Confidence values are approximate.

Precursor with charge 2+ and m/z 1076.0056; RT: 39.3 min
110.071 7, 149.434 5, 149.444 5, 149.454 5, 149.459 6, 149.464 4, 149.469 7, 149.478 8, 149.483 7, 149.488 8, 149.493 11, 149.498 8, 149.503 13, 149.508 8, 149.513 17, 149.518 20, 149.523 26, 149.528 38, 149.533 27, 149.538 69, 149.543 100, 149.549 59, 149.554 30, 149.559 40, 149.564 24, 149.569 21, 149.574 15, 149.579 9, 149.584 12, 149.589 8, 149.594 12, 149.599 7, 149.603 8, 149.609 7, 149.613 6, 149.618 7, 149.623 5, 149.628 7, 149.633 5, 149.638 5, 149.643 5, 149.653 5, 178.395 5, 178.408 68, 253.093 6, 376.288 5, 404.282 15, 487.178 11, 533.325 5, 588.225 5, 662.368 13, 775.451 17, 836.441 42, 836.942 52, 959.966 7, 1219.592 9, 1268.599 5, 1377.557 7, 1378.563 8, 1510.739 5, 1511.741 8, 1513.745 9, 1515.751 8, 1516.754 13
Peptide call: [TMTpro]-VEELPGDSGVEFTHDES, probability 65%; none of these, probability 35%
Peak annotations: 110.071 H immonium, 376.288 a1, 404.282 b1, 487.178 y4, 533.325 b2, 588.225 y5, 662.368 b3, 775.451 b4

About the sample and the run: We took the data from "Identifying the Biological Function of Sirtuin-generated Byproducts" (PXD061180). Derived from Homo sapiens. HCT116 NP-40 lysates treated 30 min with 1 mM metabolite or water, heated 48-58 °C, soluble fraction pooled, SP3 trypsin/LysC digestion, TMTpro labelling, basic RP fractionation (12 fractions), nanoLC-MS/MS on Orbitrap Fusion Lumos, HCD MS2. Recorded for this sample: strain: HCT116; material: cell lysate; extract: soluble fraction after 48-58 °C heat gradient; multiplexed treatments: water control, O-acetyl-ADP-ribose, ADP-ribose, nicotinamide, NAD, AMP (1 mM each). Digestion of the proteins employed trypsin. MS2 spectra: HCD, acquired on Orbitrap Fusion Lumos.